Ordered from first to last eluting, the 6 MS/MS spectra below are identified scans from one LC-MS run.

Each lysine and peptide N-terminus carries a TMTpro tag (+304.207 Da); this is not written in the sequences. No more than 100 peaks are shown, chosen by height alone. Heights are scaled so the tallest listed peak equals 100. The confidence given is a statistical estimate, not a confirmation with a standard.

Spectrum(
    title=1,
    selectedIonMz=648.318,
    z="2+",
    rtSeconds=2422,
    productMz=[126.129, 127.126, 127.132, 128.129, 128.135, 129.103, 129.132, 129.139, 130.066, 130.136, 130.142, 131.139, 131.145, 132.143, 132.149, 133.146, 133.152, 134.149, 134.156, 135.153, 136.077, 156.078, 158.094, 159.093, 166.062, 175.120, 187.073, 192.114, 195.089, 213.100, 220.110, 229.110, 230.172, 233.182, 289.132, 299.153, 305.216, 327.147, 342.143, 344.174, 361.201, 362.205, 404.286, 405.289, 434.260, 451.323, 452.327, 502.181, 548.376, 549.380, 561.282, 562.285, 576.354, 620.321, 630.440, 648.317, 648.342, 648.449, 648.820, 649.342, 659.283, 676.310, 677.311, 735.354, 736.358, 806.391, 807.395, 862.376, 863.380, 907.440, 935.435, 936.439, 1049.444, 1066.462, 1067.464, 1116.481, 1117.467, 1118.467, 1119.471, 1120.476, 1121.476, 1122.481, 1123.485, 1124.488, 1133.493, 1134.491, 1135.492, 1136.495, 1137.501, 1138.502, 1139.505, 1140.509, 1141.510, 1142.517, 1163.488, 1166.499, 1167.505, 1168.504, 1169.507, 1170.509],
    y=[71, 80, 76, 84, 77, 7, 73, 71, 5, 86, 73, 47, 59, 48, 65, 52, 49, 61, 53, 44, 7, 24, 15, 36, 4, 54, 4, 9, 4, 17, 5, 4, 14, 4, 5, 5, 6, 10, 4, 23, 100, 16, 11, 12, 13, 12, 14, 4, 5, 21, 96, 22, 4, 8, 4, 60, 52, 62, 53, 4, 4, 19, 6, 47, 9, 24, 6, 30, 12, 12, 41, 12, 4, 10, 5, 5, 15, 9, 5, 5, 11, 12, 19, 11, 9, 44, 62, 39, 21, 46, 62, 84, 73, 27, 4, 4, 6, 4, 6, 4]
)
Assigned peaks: 175.120 [y(1) +R], 361.201 [y(2) +W], 561.282 [y(4) +AE], 676.310 [y(5) +D], 862.376 [y(7) +GE], 434.260 [b(1) +E], 620.321 [b(3) +GE], 735.354 [b(4) +D], 806.391 [b(5) +A], 935.435 [b(6) +E], 158.094 [y(1)-NH3], 344.174 [y(2)-NH3], 659.283 [y(5)-NH3], 907.440 [a(6)], 648.317 [p 2+], 187.073 [int GE], 159.093 [imm. W], 305.216 [intact tag], 126.129 [reporter ion], 127.126 [reporter ion], 127.132 [reporter ion], 128.129 [reporter ion], 128.135 [reporter ion], 129.132 [reporter ion], 129.139 [reporter ion], 130.136 [reporter ion], 130.142 [reporter ion], 131.139 [reporter ion], 131.145 [reporter ion], 132.143 [reporter ion], 132.149 [reporter ion], 133.146 [reporter ion], 133.152 [reporter ion], 134.149 [reporter ion], 134.156 [reporter ion], 135.153 [reporter ion], 362.205 [y(2) isotope], 562.285 [y(4) isotope], 648.820 [p 2+ isotope], 677.311 [y(5) isotope], 736.358 [b(4) isotope], 807.395 [b(5) isotope], 863.380 [y(7) isotope], 936.439 [b(6) isotope]
Hits: {"EGEDAEWR": "confident"}
Mods: only the fixed ones
Explained intensity: 67%

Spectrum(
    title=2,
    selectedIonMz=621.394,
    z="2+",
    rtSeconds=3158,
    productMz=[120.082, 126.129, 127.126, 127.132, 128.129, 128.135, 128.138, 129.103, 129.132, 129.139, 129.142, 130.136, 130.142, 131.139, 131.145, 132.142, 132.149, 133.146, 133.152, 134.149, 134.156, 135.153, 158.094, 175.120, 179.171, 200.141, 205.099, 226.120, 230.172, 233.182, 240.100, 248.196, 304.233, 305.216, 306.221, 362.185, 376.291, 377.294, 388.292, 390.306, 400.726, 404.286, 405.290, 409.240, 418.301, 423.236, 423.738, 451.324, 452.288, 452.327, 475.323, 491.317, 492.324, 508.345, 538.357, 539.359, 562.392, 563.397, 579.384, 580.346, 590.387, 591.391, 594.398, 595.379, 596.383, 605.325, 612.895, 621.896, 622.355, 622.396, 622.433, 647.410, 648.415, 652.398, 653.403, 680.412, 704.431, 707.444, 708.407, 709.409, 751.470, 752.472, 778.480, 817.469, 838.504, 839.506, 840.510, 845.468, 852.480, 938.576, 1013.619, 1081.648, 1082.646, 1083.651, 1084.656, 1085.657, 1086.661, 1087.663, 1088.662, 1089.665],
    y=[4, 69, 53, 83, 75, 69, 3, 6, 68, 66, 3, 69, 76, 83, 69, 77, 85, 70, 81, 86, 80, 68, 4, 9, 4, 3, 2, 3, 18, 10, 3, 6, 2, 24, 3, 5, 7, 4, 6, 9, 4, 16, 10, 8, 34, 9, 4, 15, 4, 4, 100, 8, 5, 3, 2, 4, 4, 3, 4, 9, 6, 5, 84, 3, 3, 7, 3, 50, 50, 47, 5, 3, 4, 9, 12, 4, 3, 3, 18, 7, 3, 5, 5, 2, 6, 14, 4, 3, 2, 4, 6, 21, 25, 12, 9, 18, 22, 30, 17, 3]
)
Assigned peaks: 451.324 [y(1) +K], 538.357 [y(2) +S], 595.379 [y(3) +G], 652.398 [y(4) +G], 751.470 [y(5) +V], 838.504 [y(6) +S], 404.286 [b(1) +V], 491.317 [b(2) +S], 590.387 [b(3) +V], 647.410 [b(4) +G], 704.431 [b(5) +G], 376.291 [a(1)], 562.392 [a(3)], 305.216 [intact tag], 126.129 [reporter ion], 127.126 [reporter ion], 127.132 [reporter ion], 128.129 [reporter ion], 128.135 [reporter ion], 128.138 [reporter ion], 129.132 [reporter ion], 129.139 [reporter ion], 129.142 [reporter ion], 130.136 [reporter ion], 130.142 [reporter ion], 131.139 [reporter ion], 131.145 [reporter ion], 132.142 [reporter ion], 132.149 [reporter ion], 133.146 [reporter ion], 133.152 [reporter ion], 134.149 [reporter ion], 134.156 [reporter ion], 135.153 [reporter ion], 306.221 [intact tag isotope], 377.294 [a(1) isotope], 452.327 [y(1) isotope], 563.397 [a(3) isotope]
Hits: {"VSVGGSK": "probable"}
Mods: only the fixed ones
Explained intensity: 65%

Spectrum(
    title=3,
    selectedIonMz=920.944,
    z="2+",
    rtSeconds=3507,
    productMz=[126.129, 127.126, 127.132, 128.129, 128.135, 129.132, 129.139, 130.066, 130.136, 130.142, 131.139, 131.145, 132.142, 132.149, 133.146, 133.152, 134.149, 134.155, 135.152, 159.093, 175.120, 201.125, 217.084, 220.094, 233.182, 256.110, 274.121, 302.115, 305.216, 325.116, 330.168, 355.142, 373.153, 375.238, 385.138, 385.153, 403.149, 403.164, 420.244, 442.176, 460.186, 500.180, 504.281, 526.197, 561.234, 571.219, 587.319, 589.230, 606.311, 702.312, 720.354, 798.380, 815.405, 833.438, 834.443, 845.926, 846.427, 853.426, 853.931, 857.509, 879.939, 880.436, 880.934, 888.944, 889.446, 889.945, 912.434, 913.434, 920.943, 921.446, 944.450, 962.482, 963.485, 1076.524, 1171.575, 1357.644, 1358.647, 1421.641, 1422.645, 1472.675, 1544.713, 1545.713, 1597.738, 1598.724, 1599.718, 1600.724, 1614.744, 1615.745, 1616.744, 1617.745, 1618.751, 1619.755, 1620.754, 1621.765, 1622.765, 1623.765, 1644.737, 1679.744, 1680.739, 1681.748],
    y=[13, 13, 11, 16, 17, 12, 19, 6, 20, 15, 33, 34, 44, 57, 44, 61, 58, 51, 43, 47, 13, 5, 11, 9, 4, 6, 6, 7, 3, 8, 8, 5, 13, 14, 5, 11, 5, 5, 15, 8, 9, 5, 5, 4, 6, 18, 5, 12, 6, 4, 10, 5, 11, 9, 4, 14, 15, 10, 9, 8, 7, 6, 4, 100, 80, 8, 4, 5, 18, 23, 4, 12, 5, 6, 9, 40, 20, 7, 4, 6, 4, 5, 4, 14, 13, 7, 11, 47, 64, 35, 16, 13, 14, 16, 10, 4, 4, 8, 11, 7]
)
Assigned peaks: 175.120 [y(1) +R], 375.238 [y(3) +SL], 504.281 [y(4) +E], 1421.641 [y(12)], 420.244 [b(1) +D], 606.311 [b(3) +GE], 720.354 [b(4) +N], 833.438 [b(5) +L], 962.482 [b(6) +E], 1076.524 [b(7) +N], 587.319 [y(5)-CH4SO], 815.405 [y(7)-CH4SO], 944.450 [y(8)-CH4SO], 1171.575 [y(10)-CH4SO], 1357.644 [y(12)-CH4SO], 888.944 [p-CH4SO 2+], 912.434 [p-NH3 2+], 920.943 [p 2+], 305.216 [intact tag], 126.129 [reporter ion], 127.126 [reporter ion], 127.132 [reporter ion], 128.129 [reporter ion], 128.135 [reporter ion], 129.132 [reporter ion], 129.139 [reporter ion], 130.136 [reporter ion], 130.142 [reporter ion], 131.139 [reporter ion], 131.145 [reporter ion], 132.142 [reporter ion], 132.149 [reporter ion], 133.146 [reporter ion], 133.152 [reporter ion], 134.149 [reporter ion], 134.155 [reporter ion], 135.152 [reporter ion], 834.443 [b(5) isotope], 889.446 [p-CH4SO 2+ isotope], 889.945 [p-CH4SO 2+ 2nd isotope], 921.446 [p 2+ isotope], 963.485 [b(6) isotope], 1358.647 [y(12)-CH4SO isotope], 1422.645 [y(12) isotope]
Hits: {"DGENLENNM[+15.9949]ESLR": "probable"}
Mods: oxidation on M9
Explained intensity: 62%

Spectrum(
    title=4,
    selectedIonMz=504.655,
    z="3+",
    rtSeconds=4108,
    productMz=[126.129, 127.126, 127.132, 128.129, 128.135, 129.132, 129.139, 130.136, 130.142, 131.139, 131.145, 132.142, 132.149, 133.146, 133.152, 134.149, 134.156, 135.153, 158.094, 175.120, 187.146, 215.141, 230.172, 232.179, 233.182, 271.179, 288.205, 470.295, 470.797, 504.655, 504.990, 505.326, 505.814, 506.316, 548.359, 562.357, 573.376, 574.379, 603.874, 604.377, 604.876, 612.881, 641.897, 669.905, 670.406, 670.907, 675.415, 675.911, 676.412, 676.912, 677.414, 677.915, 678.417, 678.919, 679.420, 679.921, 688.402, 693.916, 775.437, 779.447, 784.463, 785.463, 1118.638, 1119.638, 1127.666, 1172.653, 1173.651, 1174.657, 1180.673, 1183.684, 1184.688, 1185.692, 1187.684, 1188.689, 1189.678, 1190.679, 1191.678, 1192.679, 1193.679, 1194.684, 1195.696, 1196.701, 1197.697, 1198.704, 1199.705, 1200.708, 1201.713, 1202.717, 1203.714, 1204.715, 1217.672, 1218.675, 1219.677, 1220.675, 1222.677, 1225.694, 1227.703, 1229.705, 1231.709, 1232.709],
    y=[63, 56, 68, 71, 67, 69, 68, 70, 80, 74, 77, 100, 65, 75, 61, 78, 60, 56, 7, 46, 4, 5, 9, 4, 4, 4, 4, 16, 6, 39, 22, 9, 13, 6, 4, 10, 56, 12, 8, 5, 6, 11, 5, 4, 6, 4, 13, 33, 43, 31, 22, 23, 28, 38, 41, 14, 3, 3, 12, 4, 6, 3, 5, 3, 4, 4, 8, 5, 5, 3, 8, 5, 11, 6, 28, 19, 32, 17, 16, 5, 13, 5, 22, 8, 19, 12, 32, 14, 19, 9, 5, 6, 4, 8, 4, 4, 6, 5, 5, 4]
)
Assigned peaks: 175.120 [y(1) +R], 288.205 [y(2) +L], 573.376 [y(5) +ALT], 688.402 [y(6) +D], 775.437 [y(7) +S], 470.295 [b(3) 2+ +KSD], 562.357 [b(5) 2+ +AL], 612.881 [b(6) 2+ +T], 158.094 [y(1)-NH3], 271.179 [y(2)-NH3], 603.874 [b(6)-H2O 2+], 504.655 [p 3+], 126.129 [reporter ion], 127.126 [reporter ion], 127.132 [reporter ion], 128.129 [reporter ion], 128.135 [reporter ion], 129.132 [reporter ion], 129.139 [reporter ion], 130.136 [reporter ion], 130.142 [reporter ion], 131.139 [reporter ion], 131.145 [reporter ion], 132.142 [reporter ion], 132.149 [reporter ion], 133.146 [reporter ion], 133.152 [reporter ion], 134.149 [reporter ion], 134.156 [reporter ion], 135.153 [reporter ion], 470.797 [b(3) 2+ isotope], 504.990 [p 3+ isotope], 505.326 [p 3+ 2nd isotope], 574.379 [y(5) isotope], 604.377 [b(6)-H2O 2+ isotope], 604.876 [b(6)-H2O 2+ 2nd isotope]
Hits: {"KSDALTLR": "confident"}
Mods: only the fixed ones
Explained intensity: 67%

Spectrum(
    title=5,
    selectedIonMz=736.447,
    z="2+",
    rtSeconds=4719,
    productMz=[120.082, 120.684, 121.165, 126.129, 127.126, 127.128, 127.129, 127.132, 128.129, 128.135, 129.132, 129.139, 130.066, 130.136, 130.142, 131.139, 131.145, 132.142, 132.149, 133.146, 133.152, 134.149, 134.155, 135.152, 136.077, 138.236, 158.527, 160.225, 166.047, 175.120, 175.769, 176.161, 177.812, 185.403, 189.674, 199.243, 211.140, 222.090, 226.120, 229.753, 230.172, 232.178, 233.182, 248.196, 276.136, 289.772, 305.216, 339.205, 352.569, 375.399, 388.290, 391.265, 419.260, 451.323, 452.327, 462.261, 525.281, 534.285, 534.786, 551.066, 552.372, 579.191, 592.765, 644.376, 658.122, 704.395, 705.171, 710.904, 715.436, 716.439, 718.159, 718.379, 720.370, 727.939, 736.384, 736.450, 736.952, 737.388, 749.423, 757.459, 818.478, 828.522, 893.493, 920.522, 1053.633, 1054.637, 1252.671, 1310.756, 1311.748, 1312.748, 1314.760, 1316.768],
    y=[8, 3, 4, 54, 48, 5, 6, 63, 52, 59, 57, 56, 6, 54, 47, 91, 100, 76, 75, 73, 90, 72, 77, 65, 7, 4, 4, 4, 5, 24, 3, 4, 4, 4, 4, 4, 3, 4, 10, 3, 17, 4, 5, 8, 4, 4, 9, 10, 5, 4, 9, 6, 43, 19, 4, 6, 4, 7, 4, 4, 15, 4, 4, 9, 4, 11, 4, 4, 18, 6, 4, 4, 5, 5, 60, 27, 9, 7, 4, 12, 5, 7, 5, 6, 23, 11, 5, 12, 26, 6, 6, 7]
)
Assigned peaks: 451.323 [y(1) +K], 552.372 [y(2) +T], 715.436 [y(3) +Y], 828.522 [y(4) +L], 1053.633 [y(6) +PQ], 419.260 [b(1) +N], 644.376 [b(3) +PQ], 757.459 [b(4) +L], 920.522 [b(5) +Y], 391.265 [a(1)], 727.939 [p-NH3 2+], 736.450 [p 2+], 339.205 [int PQL], 136.077 [imm. Y], 305.216 [intact tag], 126.129 [reporter ion], 127.126 [reporter ion], 127.128 [reporter ion], 127.129 [reporter ion], 127.132 [reporter ion], 128.129 [reporter ion], 128.135 [reporter ion], 129.132 [reporter ion], 129.139 [reporter ion], 130.136 [reporter ion], 130.142 [reporter ion], 131.139 [reporter ion], 131.145 [reporter ion], 132.142 [reporter ion], 132.149 [reporter ion], 133.146 [reporter ion], 133.152 [reporter ion], 134.149 [reporter ion], 134.155 [reporter ion], 135.152 [reporter ion], 452.327 [y(1) isotope], 716.439 [y(3) isotope], 736.952 [p 2+ isotope], 1054.637 [y(6) isotope]
Hits: {"NPQLYTK": "probable"}
Mods: only the fixed ones
Explained intensity: 80%

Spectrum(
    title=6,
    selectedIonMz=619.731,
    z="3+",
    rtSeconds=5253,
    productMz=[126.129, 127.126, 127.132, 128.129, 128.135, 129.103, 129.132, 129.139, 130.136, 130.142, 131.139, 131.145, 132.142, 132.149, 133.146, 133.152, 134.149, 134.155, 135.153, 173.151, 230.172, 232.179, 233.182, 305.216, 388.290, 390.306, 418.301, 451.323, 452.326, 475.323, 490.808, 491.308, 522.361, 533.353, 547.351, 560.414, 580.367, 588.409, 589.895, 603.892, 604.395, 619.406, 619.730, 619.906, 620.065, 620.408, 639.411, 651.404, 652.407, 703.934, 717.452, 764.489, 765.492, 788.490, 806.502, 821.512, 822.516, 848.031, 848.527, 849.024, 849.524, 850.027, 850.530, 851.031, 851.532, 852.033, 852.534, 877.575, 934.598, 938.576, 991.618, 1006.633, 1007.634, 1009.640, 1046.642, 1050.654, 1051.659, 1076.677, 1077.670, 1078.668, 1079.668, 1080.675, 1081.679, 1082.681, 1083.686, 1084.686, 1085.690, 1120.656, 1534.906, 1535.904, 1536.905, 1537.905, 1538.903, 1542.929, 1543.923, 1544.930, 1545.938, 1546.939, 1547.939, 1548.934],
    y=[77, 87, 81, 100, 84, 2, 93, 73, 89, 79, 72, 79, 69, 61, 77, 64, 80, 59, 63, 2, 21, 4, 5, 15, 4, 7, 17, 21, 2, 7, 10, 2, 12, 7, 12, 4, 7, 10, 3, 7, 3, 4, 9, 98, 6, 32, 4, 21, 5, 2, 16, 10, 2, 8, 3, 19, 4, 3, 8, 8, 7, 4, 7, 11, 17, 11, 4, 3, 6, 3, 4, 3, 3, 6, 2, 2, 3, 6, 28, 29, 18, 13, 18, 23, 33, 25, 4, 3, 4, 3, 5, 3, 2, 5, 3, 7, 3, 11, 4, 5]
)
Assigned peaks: 451.323 [y(1) +K], 580.367 [y(2) +E], 651.404 [y(3) +A], 764.489 [y(4) +L], 877.575 [y(5) +L], 991.618 [y(6) +N], 1120.656 [y(7) +E], 490.808 [b(3) 2+ +KEN], 547.351 [b(4) 2+ +L], 603.892 [b(5) 2+ +L], 639.411 [b(6) 2+ +A], 703.934 [b(7) 2+ +E], 1076.677 [b(4)-NH3], 619.730 [p 3+], 305.216 [intact tag], 126.129 [reporter ion], 127.126 [reporter ion], 127.132 [reporter ion], 128.129 [reporter ion], 128.135 [reporter ion], 129.132 [reporter ion], 129.139 [reporter ion], 130.136 [reporter ion], 130.142 [reporter ion], 131.139 [reporter ion], 131.145 [reporter ion], 132.142 [reporter ion], 132.149 [reporter ion], 133.146 [reporter ion], 133.152 [reporter ion], 134.149 [reporter ion], 134.155 [reporter ion], 135.153 [reporter ion], 452.326 [y(1) isotope], 491.308 [b(3) 2+ isotope], 604.395 [b(5) 2+ isotope], 620.065 [p 3+ isotope], 652.407 [y(3) isotope], 765.492 [y(4) isotope]
Hits: {"KENLLAEK": "confident"}
Mods: only the fixed ones
Explained intensity: 71%

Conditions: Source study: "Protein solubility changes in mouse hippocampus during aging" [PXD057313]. The sample material stems from Mus musculus. The study examines how protein solubility changes in the mouse hippocampus during aging, profiling soluble and insoluble protein fractions. Samples from different ages and fractions were labelled with 18-plex TMT, pooled, and fractionated by basic pH reverse phase chromatography, so each run holds all conditions. Sample details: run type: fraction series; material: hippocampus; fraction: 9. Protease for the digest: trypsin. The fragmentation method was HCD, and the measurements were made on Orbitrap Exploris 480.